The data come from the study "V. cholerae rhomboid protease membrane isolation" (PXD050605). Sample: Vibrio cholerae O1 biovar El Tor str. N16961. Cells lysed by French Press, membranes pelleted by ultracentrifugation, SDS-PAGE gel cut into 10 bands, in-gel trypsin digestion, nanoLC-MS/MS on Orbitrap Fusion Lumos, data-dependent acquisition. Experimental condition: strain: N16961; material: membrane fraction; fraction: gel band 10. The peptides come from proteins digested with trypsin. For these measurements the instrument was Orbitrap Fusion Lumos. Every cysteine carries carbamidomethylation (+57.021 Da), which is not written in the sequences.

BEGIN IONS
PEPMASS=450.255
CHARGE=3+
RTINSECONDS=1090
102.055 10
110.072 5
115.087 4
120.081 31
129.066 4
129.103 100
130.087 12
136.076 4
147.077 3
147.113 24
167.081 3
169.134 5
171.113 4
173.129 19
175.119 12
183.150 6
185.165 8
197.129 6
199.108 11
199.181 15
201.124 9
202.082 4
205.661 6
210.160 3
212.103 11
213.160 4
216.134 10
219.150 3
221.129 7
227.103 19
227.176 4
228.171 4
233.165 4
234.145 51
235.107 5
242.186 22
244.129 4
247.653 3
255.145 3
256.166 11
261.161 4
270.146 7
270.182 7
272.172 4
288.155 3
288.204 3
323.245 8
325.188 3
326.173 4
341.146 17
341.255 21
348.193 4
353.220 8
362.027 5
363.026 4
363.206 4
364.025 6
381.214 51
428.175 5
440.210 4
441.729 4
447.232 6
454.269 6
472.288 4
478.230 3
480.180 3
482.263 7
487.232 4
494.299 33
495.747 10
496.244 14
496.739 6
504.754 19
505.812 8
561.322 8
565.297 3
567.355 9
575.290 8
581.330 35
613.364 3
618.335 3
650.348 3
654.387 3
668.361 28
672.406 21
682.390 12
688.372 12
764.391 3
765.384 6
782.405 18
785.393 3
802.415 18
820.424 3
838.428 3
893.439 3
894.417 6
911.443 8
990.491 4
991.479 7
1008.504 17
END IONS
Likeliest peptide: LKVPENSSLFSK [99%]
Mods: none | Elemental formula: C61H101N15O19 | Theoretical neutral mass: 1347.7398 Da | Explained intensity: 70% | Bond coverage: 11 of 11 | Taxon: Vibrio cholerae | Precursor neutral mass: 1347.743 Da | Stretches of unproven order: none
Assignments: 147.113 (y1) | 234.145 (y2) | 381.214 (y3) | 494.299 (y4) | 247.653 (y4(2+)) | 581.330 (y5) | 668.361 (y6) | 782.405 (y7) | 911.443 (y8) | 1008.504 (y9) | 504.754 (y9(2+)) | 618.335 (y11(2+)) | 242.186 (b2) | 341.255 (b3) | 567.355 (b5) | 129.103 (y1-H2O) | 130.087 (y1-NH3) | 216.134 (y2-H2O) | 363.206 (y3-H2O) | 650.348 (y6-H2O) | 326.173 (y6-NH3(2+)) | 764.391 (y7-H2O) | 765.384 (y7-NH3) | 893.439 (y8-H2O) | 894.417 (y8-NH3) | 990.491 (y9-H2O) | 991.479 (y9-NH3) | 495.747 (y9-H2O(2+)) | 496.244 (y9-NH3(2+)) | 323.245 (b3-H2O) | 838.428 (b8-NH3) | 169.134 (internal VP-CO) | 173.129 (internal SL-CO) | 197.129 (internal VP) | 199.108 (internal PE-CO) | 201.124 (internal SL) | 202.082 (internal NS) | 227.103 (internal PE) | 228.171 (internal KV) | 233.165 (internal LF-CO) | 235.107 (internal FS) | 261.161 (internal LF) | 270.146 (internal SSL-H2O) | 288.155 (internal SSL) | 341.146 (internal PEN) | 348.193 (internal SLF) | 428.175 (internal PENS) | 454.269 (internal KVPE) | 102.055 (imm. E) | 120.081 (imm. F)